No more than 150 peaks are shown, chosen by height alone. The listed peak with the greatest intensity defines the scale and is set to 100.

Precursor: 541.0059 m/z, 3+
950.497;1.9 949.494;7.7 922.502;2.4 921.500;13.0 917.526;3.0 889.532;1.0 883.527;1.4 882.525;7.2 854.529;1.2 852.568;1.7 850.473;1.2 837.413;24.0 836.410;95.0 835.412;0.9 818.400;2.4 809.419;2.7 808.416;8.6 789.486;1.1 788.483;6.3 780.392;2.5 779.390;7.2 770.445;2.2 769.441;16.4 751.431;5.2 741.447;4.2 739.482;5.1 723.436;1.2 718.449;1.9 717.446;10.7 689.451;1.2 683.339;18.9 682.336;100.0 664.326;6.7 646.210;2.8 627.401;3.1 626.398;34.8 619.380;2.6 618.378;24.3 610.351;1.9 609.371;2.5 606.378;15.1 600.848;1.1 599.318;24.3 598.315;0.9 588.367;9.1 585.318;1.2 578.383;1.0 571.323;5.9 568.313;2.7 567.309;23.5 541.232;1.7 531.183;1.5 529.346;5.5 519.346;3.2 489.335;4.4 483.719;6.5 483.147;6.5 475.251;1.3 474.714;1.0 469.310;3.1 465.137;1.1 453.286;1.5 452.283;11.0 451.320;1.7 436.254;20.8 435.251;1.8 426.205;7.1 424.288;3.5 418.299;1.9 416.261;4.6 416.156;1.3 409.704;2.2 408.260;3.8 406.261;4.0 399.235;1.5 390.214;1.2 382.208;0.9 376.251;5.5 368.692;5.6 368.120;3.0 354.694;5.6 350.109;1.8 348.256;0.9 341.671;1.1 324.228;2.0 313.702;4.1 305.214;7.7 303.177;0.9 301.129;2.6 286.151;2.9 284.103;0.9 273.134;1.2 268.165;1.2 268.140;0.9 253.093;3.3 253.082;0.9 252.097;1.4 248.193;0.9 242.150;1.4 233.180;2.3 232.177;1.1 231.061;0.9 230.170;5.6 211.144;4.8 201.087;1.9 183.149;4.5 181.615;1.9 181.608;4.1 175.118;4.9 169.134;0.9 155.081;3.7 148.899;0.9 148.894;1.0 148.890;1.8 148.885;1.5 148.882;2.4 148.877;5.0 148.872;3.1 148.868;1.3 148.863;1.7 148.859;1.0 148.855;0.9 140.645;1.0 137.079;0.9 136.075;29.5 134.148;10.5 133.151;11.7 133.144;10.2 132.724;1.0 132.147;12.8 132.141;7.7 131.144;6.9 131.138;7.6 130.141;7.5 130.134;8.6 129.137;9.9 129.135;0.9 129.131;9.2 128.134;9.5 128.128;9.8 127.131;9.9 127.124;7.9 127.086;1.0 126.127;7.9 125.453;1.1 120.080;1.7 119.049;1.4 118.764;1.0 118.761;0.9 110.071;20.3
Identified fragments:
- y1 +R, 175.12
- y2 +Q, 303.18
- y3 +L, 416.26
- y4 +L, 529.35
- y5 +P, 626.40
- y5(2+), 313.70
- y6 +L, 739.48
- y7 +L, 852.57
- b1 +[+304.2071]-T, 406.26
- b2 +L, 519.35
- b3 +S, 606.38
- b4 +Y, 769.44
- b5 +L, 882.53
- y2-NH3, 286.15
- y3-NH3, 399.24
- y5-NH3, 609.37
- b3-H2O, 588.37
- b4-H2O, 751.43
- a3, 578.38
- a4, 741.45
- a5, 854.53
- internal-LLP, 324.23
- internal-PLLQ, 452.28
- Imm-Y, 136.08
- whole tag, 305.21
- tag reporter, 126.13
- tag reporter, 127.12
- tag reporter, 127.13
- tag reporter, 128.13
- tag reporter, 128.13
- tag reporter, 129.13
- tag reporter, 129.14
- tag reporter, 129.14
- tag reporter, 130.13
- tag reporter, 130.14
- tag reporter, 131.14
- tag reporter, 131.14
- tag reporter, 132.14
- tag reporter, 132.15
- tag reporter, 133.14
- tag reporter, 133.15
- tag reporter, 134.15
- Imm-Y iso1, 137.08
- internal-PLLQ iso1, 453.29
- y5 iso1, 627.40
- b4 iso1, 770.45
- b5 iso1, 883.53
Likeliest peptide: [+304.2071]-TLSYLLPLLQR (0.99)
Modified residues: a TMTpro tag on the N-terminus
Chemical formula: C70[13C]7H130N16[15N]2O19
Monoisotopic mass: 1619.9935 Da
Precursor error: +1.4 ppm
Bond coverage: 10 of 10
Protein match: Probable ATP-dependent RNA helicase DDX28 (DDX28, Q9NUL7)
Position in protein: 179-189

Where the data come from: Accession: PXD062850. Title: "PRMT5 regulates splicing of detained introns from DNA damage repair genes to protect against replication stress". Biological source: Homo sapiens. The sample: material: Merkel cell carcinoma cells. Cleavage enzyme: trypsin. The instrument was Orbitrap Eclipse, and the fragmentation method was HCD.